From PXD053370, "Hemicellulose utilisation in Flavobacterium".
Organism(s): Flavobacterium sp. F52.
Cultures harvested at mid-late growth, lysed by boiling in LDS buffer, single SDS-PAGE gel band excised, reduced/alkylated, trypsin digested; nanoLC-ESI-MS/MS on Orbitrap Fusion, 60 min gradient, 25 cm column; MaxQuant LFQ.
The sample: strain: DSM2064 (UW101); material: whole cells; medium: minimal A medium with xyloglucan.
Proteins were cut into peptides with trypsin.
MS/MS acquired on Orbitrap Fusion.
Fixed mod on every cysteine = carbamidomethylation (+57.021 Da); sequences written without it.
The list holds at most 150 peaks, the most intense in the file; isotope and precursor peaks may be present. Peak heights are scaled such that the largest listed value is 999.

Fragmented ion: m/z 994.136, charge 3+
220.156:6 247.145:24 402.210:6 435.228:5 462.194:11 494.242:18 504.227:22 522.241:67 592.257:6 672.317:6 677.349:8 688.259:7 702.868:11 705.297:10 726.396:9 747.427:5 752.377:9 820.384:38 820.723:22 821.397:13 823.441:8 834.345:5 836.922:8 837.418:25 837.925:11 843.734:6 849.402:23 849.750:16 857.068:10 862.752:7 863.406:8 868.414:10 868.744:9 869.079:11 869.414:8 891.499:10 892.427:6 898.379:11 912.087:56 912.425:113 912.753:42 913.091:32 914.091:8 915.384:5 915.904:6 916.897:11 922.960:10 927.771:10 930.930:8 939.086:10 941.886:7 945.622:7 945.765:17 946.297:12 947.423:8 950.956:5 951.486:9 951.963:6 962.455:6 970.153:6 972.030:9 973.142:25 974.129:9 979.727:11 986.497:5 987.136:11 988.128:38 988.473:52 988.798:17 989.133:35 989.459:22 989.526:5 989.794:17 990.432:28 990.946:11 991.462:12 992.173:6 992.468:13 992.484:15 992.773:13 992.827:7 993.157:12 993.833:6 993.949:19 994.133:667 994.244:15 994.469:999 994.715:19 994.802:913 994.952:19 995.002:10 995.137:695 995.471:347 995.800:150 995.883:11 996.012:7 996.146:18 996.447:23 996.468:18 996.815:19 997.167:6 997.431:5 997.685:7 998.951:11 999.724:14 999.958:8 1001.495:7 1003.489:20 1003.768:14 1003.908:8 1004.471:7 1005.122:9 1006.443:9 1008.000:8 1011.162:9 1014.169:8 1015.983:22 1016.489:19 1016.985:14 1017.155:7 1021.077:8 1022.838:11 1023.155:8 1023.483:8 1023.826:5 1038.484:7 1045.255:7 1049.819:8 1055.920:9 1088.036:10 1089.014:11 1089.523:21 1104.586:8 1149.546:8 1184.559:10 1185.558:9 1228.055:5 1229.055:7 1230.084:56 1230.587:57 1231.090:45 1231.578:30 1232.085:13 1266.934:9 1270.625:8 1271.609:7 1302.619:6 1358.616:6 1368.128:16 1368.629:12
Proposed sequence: FVMGSPANFEGGNPETGHPINTLGM(+15.99)VYK, probability 60%; or other, probability 40%
Fragment matches:
247.145	b2
494.242	a5
504.227	b5-H2O
522.241	b5
672.317	b7-H2O
726.396	y6
836.922	y15++
868.414	y25+++
868.744	y25+++ M+1
869.079	y25+++ M+2
869.414	y25+++ M+3
950.956	y18++
988.128	prec-H2O+++
994.133	prec+++
994.469	prec+++ M+1
994.802	prec+++ M+2
995.137	prec+++ M+3
1089.014	y20++
1089.523	y20++ M+1
1184.559	b23++
1230.084	y23++
1230.587	y23++ M+1
1231.090	y23++ M+2
1358.616	y26-H2O++